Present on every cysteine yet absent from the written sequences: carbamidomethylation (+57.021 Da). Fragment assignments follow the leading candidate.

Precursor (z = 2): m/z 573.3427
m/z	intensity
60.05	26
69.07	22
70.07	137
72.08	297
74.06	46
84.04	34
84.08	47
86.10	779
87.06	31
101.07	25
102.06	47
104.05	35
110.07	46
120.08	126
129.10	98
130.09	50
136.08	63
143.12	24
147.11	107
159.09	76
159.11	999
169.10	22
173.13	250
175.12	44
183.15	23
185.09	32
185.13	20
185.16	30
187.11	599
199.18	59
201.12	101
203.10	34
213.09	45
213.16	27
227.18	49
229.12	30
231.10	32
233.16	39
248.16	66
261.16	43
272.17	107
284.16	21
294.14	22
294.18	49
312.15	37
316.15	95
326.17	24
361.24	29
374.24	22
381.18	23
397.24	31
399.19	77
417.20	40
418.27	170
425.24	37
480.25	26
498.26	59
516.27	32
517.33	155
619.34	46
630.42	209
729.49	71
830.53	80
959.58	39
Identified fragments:
  147.11 y1 +K
  248.16 y2 +T
  361.24 y3 +L
  418.27 y4 +G
  517.33 y5 +V
  630.42 y6 +I
  729.49 y7 +V
  830.53 y8 +T
  959.58 y9 +E
  187.11 b2 +SV
  316.15 b3 +E
  417.20 b4 +T
  516.27 b5 +V
  129.10 y1-18
  130.09 y1-17
  169.10 b2-18
  399.19 b4-18
  498.26 b5-18
  60.05 a1
  159.11 a2
  173.13 TV-28 internal
  185.16 VI-28 internal
  201.12 TV internal
  203.10 ET-28 internal
  213.09 ET-18 internal
  213.16 VI internal
  229.12 VE internal
  231.10 ET internal
  72.08 imm(V)
  74.06 imm(T)
  84.04 imm(E-18)
  84.08 imm(K-17)
  86.10 imm(L/I)
  102.06 imm(E)
Likeliest peptide: SVETVIVGLTK
Conf.: 99%
Also possible: none found
Mods: none | Formula: C51H92N12O17 | Theoretical neutral mass: 1144.6703 Da | Precursor mass error: +0.4 ppm | Backbone bonds with an ion: 9 of 10 | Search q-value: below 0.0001 | Taxon: Cryptococcus neoformans | Residues the ladder does not order: S1-V2

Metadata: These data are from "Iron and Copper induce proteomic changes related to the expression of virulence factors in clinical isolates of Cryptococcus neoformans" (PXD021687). The biological material was derived from Cryptococcus neoformans VNI. Sample conditions: strain: clinical isolate 2807 (VNI); material: cytoplasmic protein extract of yeast cells; medium: minimal medium. Protease used: trypsin. Spectra from Q Exactive HF.